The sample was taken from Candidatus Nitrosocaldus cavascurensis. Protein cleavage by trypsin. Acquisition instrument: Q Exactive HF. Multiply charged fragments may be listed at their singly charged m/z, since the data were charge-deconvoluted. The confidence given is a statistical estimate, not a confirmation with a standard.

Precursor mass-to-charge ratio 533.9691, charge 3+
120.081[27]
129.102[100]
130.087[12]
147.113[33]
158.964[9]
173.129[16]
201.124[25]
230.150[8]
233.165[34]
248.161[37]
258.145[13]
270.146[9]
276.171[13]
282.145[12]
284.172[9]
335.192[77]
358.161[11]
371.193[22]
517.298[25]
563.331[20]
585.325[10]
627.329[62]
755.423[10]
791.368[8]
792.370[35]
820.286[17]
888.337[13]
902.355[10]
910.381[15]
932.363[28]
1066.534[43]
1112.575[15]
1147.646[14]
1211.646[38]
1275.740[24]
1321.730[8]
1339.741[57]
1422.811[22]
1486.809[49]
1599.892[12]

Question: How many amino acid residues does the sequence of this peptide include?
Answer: 13 residues in total.

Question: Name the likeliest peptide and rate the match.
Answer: IFKVEEVKPVM[+15.9949]HK
Estimated confidence: 0.99

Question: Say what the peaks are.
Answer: 129.102 y1-H2O | 627.329 y5 | 1339.741 y11 | 1486.809 y12 | 1211.646 y10 | 233.165 a2 | 147.113 y1 | 120.081 imm. F | 1275.740 y11-CH4SO | 1422.811 y12-CH4SO | 563.331 y5-CH4SO | 1112.575 y9 | 1147.646 y10-CH4SO | 1599.892 p | 130.087 y1-NH3 | 358.161 int(VEE) | 755.423 y6 | 284.172 y2 | 1321.730 y11-H2O

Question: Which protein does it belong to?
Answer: Hsp20/alpha crystallin family protein (NCAV_1122, A0A2K5ARS2), residues 65 to 77.

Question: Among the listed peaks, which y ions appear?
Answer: y1, y2, y5, y6, y9, y10, y11 and y12.

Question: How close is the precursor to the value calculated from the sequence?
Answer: The mass error is 0.0 ppm, as the calculated m/z is 533.9691.